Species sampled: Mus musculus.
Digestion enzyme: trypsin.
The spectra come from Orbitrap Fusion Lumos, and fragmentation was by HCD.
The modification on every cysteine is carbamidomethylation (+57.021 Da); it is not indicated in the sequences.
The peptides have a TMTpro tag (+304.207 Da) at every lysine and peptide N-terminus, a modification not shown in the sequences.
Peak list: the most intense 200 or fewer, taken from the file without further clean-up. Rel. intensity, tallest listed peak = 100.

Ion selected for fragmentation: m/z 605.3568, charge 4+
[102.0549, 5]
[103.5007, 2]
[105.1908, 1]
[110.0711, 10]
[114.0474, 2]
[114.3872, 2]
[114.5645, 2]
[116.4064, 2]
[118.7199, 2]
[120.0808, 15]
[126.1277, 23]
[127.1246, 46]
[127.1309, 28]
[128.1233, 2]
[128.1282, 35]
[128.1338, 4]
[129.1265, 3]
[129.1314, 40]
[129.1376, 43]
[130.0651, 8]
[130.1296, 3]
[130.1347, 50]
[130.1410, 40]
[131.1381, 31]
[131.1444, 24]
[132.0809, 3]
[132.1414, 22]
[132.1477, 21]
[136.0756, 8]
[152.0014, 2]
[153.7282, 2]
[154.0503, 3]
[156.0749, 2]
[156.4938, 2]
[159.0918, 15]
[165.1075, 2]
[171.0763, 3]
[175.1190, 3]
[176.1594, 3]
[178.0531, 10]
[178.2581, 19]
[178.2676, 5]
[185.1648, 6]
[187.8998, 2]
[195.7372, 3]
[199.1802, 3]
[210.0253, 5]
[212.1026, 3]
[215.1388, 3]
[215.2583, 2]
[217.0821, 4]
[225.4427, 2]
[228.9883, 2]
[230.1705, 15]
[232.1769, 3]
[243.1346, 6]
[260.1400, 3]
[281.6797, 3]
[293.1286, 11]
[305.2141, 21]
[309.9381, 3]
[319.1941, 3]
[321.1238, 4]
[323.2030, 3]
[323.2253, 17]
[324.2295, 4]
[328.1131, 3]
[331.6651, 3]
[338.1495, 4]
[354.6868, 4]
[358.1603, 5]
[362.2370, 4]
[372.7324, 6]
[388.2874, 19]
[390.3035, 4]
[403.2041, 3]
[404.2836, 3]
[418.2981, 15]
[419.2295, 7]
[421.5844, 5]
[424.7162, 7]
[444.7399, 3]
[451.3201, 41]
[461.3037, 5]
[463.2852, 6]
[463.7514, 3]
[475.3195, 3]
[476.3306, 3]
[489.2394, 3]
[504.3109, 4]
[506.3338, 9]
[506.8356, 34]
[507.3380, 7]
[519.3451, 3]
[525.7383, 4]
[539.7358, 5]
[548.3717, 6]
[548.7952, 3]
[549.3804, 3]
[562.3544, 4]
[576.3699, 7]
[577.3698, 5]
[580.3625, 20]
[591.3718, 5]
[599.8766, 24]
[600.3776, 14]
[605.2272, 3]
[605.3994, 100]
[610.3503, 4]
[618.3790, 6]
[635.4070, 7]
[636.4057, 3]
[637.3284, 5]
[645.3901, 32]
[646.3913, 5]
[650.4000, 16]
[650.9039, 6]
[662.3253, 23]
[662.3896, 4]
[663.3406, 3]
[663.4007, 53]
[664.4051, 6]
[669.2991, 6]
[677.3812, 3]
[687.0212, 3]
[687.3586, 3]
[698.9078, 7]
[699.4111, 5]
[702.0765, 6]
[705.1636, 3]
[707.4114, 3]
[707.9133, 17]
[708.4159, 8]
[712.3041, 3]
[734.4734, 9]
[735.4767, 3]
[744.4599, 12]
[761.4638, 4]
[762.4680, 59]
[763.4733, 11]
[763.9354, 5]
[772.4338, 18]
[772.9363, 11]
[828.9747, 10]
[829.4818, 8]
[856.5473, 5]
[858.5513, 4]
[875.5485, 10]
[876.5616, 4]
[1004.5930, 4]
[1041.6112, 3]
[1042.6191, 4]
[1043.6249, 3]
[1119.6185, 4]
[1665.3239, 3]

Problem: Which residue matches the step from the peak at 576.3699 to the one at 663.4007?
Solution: Here the gap is 87.0308, a match for serine (S) with its residue mass of 87.0320.

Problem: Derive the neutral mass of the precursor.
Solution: The value is 2417.398 Da, the product of (m/z − 1.00728) and 4.

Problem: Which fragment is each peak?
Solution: 102.0549: imm E, 126.1277: reporter, 127.1246: reporter, 127.1309: reporter, 128.1233: reporter, 128.1282: reporter, 128.1338: reporter, 129.1265: reporter, 129.1314: reporter, 129.1376: reporter, 130.1296: reporter, 130.1347: reporter, 130.1410: reporter, 131.1381: reporter, 131.1444: reporter, 132.1414: reporter, 132.1477: reporter, 159.0918: imm W, 215.1388: internal LE-CO, 217.0821: internal DT, 243.1346: internal LE, 281.6797: y2-H2O++, 305.2141: intact tag, 358.1603: internal LED, 390.3035: a1+, 418.2981: b1+, 451.3201: y1+, 506.8356: y3++, 507.3380: y3++ isotope, 519.3451: b2+, 548.3717: a3+, 549.3804: a3+ isotope, 562.3544: y2-H2O+, 576.3699: b3+, 577.3698: b3+ isotope, 580.3625: y2+, 599.8766: y4++, 600.3776: y4++ isotope, 635.4070: a4+, 636.4057: a4+ isotope, 645.3901: b4-H2O+, 646.3913: b4-H2O+ isotope, 650.4000: y5++, 650.9039: y5++ isotope, 663.4007: b4+, 664.4051: b4+ isotope, 698.9078: y6-H2O++, 699.4111: y6-H2O++ isotope, 707.9133: y6++, 708.4159: y6++ isotope, 734.4734: a5+, 735.4767: a5+ isotope, 744.4599: b5-H2O+, 762.4680: b5+, 763.4733: b5+ isotope, 772.4338: y7++, 772.9363: y7++ isotope, 828.9747: y8++, 829.4818: y8++ isotope, 875.5485: b6+, 1004.5930: b7+, 1119.6185: b8+

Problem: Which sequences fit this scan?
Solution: LTGSVLEDTWKEK
Confidence: secure